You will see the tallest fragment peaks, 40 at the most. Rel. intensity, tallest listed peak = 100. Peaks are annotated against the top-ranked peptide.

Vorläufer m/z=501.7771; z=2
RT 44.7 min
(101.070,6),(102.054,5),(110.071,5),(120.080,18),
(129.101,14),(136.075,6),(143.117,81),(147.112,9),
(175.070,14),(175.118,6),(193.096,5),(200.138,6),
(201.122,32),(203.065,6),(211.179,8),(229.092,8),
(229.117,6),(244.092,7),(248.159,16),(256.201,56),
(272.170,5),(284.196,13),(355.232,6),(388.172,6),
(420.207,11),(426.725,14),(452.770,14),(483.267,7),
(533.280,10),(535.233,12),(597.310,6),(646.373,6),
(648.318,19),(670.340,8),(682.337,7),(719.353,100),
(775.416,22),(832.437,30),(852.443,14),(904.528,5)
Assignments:
  147.112 y1 +K
  248.159 y2 +T
  420.207 y4 +GD
  535.233 y5 +D
  648.318 y6 +L
  719.353 y7 +A
  832.437 y8 +I
  284.196 b2 +(+57.02)-II
  355.232 b3 +A
  129.101 y1-H2O
  143.117 a1
  256.201 a2
  201.122 internal LD-CO
  229.117 internal LD
Top hit: (+57.02)-IIALDGDTK [0.85]; else other [0.15]
Modifications: carbamidomethylation on the N-terminus; Calculated monoisotopic mass: 1001.5393 Da; Intensity explained: 65%; Bond coverage: 7 of 8; Protein match: Transketolase (TKT, P29401); Taxon: Homo sapiens; Measured neutral mass: 1001.540 Da; Order not fixed by the main ion series: G6-D7

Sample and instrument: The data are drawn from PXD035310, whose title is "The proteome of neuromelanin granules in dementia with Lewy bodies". The sample comes from Homo sapiens. The protease used was trypsin. Fragment spectra were generated by HCD and measured on Orbitrap Fusion Lumos.